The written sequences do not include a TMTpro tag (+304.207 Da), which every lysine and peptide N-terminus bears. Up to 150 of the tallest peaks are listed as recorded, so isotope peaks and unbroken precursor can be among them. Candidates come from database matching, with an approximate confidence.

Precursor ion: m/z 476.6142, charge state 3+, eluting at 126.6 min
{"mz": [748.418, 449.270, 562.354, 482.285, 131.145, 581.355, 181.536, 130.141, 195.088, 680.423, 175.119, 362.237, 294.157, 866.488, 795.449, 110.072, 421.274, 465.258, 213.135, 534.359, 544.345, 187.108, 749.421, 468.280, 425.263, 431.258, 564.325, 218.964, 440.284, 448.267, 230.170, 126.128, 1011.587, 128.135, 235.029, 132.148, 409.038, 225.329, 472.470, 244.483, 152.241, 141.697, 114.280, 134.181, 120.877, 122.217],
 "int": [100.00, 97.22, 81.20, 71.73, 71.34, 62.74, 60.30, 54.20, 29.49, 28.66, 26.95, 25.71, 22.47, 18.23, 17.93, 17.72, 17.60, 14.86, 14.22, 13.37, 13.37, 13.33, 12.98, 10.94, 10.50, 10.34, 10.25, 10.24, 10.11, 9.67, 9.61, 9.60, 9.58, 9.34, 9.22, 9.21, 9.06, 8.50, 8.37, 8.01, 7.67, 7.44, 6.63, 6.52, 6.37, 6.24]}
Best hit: GSLADVVGHLR (near certain, 99%)
Modified residues: only the fixed ones
Chemical formula: C56[13C]7H107N17[15N]2O18
Bond coverage: 9 of 10
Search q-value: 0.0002
Protein's organism: Mus musculus
Precursor neutral mass: 1426.821 Da
Assigned peaks: b5 748.418, b2 449.270, b3 562.354, y4 482.285, reporter ion 131.145, y5 581.355, reporter ion 130.141, GH internal 195.088, y6 680.423, y1 175.119, b1 362.237, VGH internal 294.157, y8 866.488, y7 795.449, imm(H) 110.072, a2 421.274, y4-NH3 465.258, y3^2 213.135, a3 534.359, b3-H2O 544.345, b5+i 749.421, y3 425.263, b2-H2O 431.258, y5-NH3 564.325, reporter ion 126.128, reporter ion 128.135, reporter ion 132.148

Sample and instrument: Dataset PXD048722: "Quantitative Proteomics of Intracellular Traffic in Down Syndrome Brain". The material is from Mus musculus. Experimental condition: strain: Ts65Dn x B6C3F1 offspring; material: cerebral cortex synaptic fraction; extract: Triton-insoluble synaptic fraction. Proteins were proteolysed with trypsin. The mass spectrometer was Orbitrap Fusion.